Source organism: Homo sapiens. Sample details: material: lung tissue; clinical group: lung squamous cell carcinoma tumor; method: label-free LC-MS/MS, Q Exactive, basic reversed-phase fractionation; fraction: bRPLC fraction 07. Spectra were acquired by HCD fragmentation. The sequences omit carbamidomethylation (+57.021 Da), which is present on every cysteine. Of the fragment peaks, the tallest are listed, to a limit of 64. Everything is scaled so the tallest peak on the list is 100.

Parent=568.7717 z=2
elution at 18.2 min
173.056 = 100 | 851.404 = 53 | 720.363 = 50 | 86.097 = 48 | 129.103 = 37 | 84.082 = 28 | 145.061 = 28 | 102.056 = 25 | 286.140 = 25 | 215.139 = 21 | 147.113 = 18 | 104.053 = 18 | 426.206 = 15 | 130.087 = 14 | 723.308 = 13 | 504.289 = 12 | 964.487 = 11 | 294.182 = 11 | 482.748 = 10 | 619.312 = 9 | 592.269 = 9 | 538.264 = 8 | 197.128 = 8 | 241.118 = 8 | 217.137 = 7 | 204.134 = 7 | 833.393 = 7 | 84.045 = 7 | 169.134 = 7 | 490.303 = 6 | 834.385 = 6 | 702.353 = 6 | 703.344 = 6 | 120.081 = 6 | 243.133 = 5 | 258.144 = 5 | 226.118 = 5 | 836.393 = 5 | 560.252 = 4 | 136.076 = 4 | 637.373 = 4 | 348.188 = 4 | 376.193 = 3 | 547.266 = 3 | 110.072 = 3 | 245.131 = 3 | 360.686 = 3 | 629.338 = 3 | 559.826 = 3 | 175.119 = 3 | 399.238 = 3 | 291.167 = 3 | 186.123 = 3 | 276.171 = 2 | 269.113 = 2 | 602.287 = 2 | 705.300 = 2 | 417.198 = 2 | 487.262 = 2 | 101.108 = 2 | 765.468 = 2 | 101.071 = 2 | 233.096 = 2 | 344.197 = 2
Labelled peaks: 147.113 is y1 +K; 204.134 is y2 +G; 291.167 is y3 +S; 348.188 is y4 +G; 504.289 is y5 +R; 619.312 is y6 +D; 720.363 is y7 +T; 360.686 is y7++; 851.404 is y8 +M; 426.206 is y8++; 964.487 is y9 +I; 482.748 is y9++; 173.056 is b1 +(carb)-E; 286.140 is b2 +I; 129.103 is y1-H2O; 130.087 is y1-NH3; 186.123 is y2-H2O; 487.262 is y5-NH3; 602.287 is y6-NH3; 702.353 is y7-H2O; 703.344 is y7-NH3; 833.393 is y8-H2O; 834.385 is y8-NH3; 417.198 is y8-H2O++; 145.061 is a1; 258.144 is a2; 217.137 is internal IM-CO; 233.096 is internal MT; 245.131 is internal IM; 84.045 is imm. E-H2O; 84.082 is imm. K-NH3; 86.097 is imm. L/I; 101.108 is imm. K; 102.056 is imm. E; 104.053 is imm. M
Match: (carb)-EIMTDRGSGK (confidence 99%)
Mods: carbamylation on the N-terminus
Calculated monoisotopic mass: 1135.5292 Da
Share of listed intensity explained: 79%
Order not fixed by the main ion series: none